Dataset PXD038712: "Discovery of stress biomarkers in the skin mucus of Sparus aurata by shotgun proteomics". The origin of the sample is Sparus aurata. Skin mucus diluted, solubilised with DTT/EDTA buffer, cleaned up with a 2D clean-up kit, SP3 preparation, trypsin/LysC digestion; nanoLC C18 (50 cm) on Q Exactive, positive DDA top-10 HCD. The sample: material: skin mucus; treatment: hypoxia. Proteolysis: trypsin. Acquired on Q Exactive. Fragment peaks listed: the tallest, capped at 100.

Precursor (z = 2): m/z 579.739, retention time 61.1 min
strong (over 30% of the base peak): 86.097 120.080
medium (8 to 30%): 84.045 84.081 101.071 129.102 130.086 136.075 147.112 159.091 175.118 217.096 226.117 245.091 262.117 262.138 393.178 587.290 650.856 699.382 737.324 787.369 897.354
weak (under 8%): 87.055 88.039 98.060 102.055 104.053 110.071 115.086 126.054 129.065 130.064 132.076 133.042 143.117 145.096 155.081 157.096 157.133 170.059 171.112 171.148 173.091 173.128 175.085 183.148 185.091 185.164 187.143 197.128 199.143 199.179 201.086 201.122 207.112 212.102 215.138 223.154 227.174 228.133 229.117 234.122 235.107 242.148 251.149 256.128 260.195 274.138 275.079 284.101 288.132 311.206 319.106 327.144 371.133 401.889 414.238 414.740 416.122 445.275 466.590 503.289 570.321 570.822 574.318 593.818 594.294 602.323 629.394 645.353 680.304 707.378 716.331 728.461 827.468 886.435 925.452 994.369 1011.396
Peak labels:
120.080	immonium F
147.112	y1
84.081	immonium K-17
129.102	y1-18
262.138	y2
897.354	y7
262.117	b2
737.324	y6
393.178	y3
159.091	immonium W
245.091	b2-17
130.086	y1-17
133.042	immonium C(cam)
104.053	immonium M
319.106	int(C[Carbamidomethyl]GT)
1011.396	y8
680.304	y5
234.122	a2
87.055	immonium N
88.039	immonium D
Putative peptide: FNC[Carbamidomethyl]GTWMDK [near certain, 99%]
Elemental formula: C50H71N13O15S2
Calculated monoisotopic mass: 1157.4634 Da
Explained intensity: 42%
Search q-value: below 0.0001
Taxon: Sparus aurata
Precursor neutral mass: 1157.463 Da